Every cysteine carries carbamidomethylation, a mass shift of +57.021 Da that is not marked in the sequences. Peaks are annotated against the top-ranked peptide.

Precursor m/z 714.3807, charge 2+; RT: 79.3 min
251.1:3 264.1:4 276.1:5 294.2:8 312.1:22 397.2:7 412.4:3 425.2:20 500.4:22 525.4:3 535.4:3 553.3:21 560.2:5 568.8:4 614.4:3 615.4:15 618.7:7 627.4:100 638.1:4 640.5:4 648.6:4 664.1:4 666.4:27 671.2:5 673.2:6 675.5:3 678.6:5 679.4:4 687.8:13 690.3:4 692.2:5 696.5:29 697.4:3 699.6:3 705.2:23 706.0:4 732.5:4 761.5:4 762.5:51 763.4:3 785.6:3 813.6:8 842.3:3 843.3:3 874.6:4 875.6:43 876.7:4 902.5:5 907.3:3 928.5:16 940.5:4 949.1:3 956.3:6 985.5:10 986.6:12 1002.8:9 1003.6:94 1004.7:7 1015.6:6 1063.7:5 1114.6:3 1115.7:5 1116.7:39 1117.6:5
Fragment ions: 500.4 is y4, 615.4 is y5 +D, 762.5 is y6 +F, 875.6 is y7 +I, 1003.6 is y8 +Q, 1116.7 is y9 +I, 627.4 is y10++ +H, 312.1 is b3 +SSH, 425.2 is b4 +I, 553.3 is b5 +Q, 666.4 is b6 +I, 813.6 is b7 +F, 928.5 is b8 +D, 986.6 is y8-NH3, 294.2 is b3-H2O, 535.4 is b5-H2O, 397.2 is a4, 525.4 is a5, 705.2 is precursor-H2O++, 763.4 is y6 isotope, 876.7 is y7 isotope, 1004.7 is y8 isotope, 1117.6 is y9 isotope
Top hit: SSHIQIFDTTLR(+10.01)
P(correct): 99%
Modified residues: a heavy SILAC label on R12 | Chemical formula: C56[13C]6H100N14[15N]4O20 | Theoretical neutral mass: 1426.7444 Da | Matched intensity: 72% | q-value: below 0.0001 | Order not fixed by the main ion series: T9-R12

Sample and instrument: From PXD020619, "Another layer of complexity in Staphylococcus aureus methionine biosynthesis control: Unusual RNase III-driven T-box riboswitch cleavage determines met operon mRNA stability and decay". Sampled organism(s): Staphylococcus aureus subsp. aureus str. Newman. Peptides were generated by digestion with trypsin. Acquired with CID fragmentation. Fragment masses are of low resolution, good to about 0.5 m/z.